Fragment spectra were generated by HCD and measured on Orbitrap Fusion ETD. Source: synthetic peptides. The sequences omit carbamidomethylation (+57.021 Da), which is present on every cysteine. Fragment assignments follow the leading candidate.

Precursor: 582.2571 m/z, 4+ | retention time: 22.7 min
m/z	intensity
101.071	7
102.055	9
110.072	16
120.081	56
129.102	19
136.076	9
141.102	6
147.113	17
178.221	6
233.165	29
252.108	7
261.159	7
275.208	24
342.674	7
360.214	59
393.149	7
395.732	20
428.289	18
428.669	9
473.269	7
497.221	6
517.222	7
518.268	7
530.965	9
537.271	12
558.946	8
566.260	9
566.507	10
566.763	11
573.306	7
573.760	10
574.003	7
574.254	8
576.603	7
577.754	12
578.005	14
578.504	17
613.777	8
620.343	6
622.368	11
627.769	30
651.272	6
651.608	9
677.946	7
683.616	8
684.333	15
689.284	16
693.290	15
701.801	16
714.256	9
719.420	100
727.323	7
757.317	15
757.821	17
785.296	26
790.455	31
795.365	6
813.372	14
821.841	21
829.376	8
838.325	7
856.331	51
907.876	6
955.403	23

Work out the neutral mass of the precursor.
The m/z less the proton mass (1.00728), all multiplied by 4, is 2324.999 Da.

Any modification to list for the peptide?
Yes, this peptide carries oxidation on M15.

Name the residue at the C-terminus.
K, that is, lysine.

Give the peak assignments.
147.113 y1 +K, 275.208 y2 +K, 537.271 y4 +M[Oxidation]D, 684.333 y5 +F, 342.674 y5²⁺, 813.372 y6 +E, 907.876 y14²⁺, 651.272 y15³⁺ +H, 689.284 y16³⁺ +N, 517.222 y16⁴⁺, 261.159 b2 +FL, 829.376 b7, 627.769 b10²⁺ +HQC, 693.290 b11²⁺ +M, 757.317 b12²⁺ +Q, 821.841 b13²⁺ +E, 129.102 y1-H2O, 473.269 y4-CH4SO, 620.343 y5-CH4SO, 795.365 y6-H2O, 233.165 a2, 566.260 p-CH4SO⁴⁺, 577.754 p-H2O⁴⁺, 578.005 p-NH3⁴⁺, 101.071 imm(Q), 102.055 imm(E), 110.072 imm(H), 120.081 imm(F), 566.507 p-CH4SO⁴⁺ M+1, 566.763 p-CH4SO⁴⁺ M+2, 651.608 y15³⁺ M+1, 757.821 b12²⁺ M+1

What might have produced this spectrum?
FLNHSTEHQCMQEFM[Oxidation]DKK (almost certain)